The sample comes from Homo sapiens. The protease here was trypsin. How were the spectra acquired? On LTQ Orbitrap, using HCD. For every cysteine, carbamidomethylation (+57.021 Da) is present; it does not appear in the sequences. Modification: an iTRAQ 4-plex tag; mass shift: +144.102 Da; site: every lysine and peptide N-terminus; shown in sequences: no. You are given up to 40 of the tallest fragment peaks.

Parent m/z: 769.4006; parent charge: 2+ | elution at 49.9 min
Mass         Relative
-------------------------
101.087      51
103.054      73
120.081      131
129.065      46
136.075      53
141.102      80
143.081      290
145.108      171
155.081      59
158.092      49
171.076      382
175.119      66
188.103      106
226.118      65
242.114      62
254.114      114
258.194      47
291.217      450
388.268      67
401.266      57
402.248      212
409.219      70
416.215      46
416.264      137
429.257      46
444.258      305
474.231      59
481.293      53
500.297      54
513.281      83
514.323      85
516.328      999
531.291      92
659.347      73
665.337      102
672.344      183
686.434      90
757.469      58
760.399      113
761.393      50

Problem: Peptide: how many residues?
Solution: Peptide length = 12 residues.

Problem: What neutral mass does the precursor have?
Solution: 1536.787 Da, i.e. (m/z − 1.00728) × 2.

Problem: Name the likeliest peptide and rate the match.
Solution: LGESQTLQQFSR [0.99]

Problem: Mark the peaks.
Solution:
120.08 → immonium F
145.11 → intact tag
158.09 → y1-17
175.12 → y1
258.19 → b1
409.22 → y3
416.26 → a3
444.26 → b3
513.28 → b4-18
531.29 → b4
659.35 → b5
665.34 → y5
760.40 → b6
761.39 → y6-17

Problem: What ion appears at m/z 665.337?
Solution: What appears at m/z 665.337 is y5, namely the last 5 residues (QQFSR), charge 1+.

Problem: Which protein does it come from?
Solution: Spectrin alpha chain, non-erythrocytic 1 (SPTAN1, Q13813), residues 1547 to 1558.

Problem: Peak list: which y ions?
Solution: y1, y3 and y5.

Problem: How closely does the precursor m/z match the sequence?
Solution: Theoretical m/z 769.4082; mass error -9.9 ppm.